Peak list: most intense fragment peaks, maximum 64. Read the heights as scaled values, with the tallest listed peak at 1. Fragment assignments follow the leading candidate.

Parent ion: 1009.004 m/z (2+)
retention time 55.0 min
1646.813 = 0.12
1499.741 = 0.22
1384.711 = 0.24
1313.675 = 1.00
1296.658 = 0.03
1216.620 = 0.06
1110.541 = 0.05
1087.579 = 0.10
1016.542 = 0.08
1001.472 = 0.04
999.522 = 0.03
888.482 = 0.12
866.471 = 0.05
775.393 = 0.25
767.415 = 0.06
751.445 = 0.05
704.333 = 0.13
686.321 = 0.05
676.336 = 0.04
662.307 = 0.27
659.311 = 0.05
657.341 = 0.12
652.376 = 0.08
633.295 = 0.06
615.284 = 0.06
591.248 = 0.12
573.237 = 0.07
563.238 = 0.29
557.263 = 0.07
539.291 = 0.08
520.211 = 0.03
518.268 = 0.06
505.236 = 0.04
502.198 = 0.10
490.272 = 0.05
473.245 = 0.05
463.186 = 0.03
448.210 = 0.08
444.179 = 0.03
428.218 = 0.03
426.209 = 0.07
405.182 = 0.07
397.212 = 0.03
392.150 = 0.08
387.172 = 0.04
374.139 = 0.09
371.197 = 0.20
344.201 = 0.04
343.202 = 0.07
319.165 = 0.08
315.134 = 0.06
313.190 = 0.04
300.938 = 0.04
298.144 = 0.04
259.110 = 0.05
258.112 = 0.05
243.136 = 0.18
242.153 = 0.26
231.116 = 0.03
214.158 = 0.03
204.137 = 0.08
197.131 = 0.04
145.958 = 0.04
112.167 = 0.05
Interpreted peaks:
204.137: y2
319.165: y3
448.210: y4
563.238: y5
662.307: y6
775.393: y7
888.482: y8
1016.542: y9
1087.579: y10
1216.620: y11
1313.675: y12
657.341: y12(2+)
1384.711: y13
1499.741: y14
1646.813: y15
242.153: b3
371.197: b4
518.268: b5
633.295: b6
704.333: b7
1001.472: b10
1296.658: y12-NH3
615.284: b6-H2O
686.321: b7-H2O
214.158: a3
343.202: a4
490.272: a5
676.336: a7
243.136: int. IE
298.144: int. APE
313.190: int. AQI
374.139: int. EFD-H2O
392.150: int. EFD
463.186: int. EFDA
505.236: int. IEFD
539.291: int. PEAQI
652.376: int. PEAQII
Putative peptide: GAIEFDAPEAQIIVDEDGK (almost certain)
PTMs: none
Chemical formula: C88H137N21O33
Calculated monoisotopic mass: 2015.9688 Da
Share of listed intensity explained: 78%
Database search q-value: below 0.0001
Observed mass: 2015.993 Da

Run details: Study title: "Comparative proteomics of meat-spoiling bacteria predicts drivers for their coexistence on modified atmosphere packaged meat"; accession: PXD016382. Recorded for this sample: material: bacterial cells; medium: meat simulation medium; time: exponential growth phase. Digestion enzyme: trypsin. Spectra were acquired by HCD fragmentation; the instrument was Q Exactive HF-X.